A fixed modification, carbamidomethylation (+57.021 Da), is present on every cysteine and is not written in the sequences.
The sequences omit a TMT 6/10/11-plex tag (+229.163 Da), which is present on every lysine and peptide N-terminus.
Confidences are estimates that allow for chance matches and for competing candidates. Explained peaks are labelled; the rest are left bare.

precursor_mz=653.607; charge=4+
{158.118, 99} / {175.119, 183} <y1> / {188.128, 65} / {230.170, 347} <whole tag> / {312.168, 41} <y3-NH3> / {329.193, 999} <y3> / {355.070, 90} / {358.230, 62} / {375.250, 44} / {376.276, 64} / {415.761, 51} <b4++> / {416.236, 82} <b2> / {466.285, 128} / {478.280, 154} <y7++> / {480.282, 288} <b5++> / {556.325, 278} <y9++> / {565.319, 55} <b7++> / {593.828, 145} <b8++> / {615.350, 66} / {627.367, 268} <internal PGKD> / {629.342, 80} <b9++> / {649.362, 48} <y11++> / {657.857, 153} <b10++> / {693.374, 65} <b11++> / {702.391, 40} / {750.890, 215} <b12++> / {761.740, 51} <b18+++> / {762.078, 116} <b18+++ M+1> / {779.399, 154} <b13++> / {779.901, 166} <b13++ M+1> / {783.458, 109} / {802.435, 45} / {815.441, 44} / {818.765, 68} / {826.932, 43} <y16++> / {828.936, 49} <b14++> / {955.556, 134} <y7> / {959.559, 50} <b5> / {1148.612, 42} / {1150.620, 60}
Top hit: GEKGEP(+15.99)GGAGADGVPGKDGPR [75%] or none of these [25%]
Precursor neutral mass: 2610.399 Da

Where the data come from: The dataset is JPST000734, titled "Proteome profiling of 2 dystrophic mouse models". Sample: Mus musculus. Proteins were digested with trypsin. Setup: Q Exactive, HCD.